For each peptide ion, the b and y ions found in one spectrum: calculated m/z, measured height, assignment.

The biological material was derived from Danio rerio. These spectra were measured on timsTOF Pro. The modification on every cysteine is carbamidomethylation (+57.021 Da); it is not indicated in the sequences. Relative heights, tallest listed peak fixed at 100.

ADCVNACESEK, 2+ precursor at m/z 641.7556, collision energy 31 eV
837.341 / 100 "y7"
652.261 / 53 "y5"
347.102 / 52 "b3"
1136.398 / 46 "b10"
936.409 / 45 "y8"
187.071 / 39 "b2"
723.298 / 38 "y6"
1096.440 / 31 "y9"
631.250 / 24 "b6"
492.230 / 15 "y4"
560.213 / 15 "b5"
363.187 / 14 "y3"
446.170 / 10 "b4"

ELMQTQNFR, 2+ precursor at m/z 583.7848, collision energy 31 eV
665.337 / 100 "y5"
793.395 / 57 "y6"
502.233 / 56 "b4"
436.230 / 44 "y3"
564.289 / 34 "y4"
374.174 / 33 "b3"
731.339 / 31 "b6"
322.187 / 26 "y2"
924.436 / 25 "y7"
243.134 / 19 "b2"
603.281 / 13 "b5"

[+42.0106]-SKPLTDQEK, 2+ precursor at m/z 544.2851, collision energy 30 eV
276.155 / 100 "y2"
830.425 / 97 "y7"
468.282 / 74 "b4"
355.198 / 68 "b3"
519.241 / 53 "y4"
620.289 / 49 "y5"
941.457 / 46 "b8"
684.356 / 30 "b6"
733.373 / 30 "y6"
812.415 / 24 "b7"
404.214 / 14 "y3"

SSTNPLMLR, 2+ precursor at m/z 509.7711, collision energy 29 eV
629.380 / 100 "y5"
844.471 / 24 "y7"
743.423 / 22 "y6"
419.243 / 18 "y3"
532.328 / 18 "y4"
276.119 / 10 "b3"
288.203 / 7 "y2"
390.162 / 6 "b4"
487.215 / 4 "b5"
844.423 / 4 "b8"
931.503 / 2 "y8"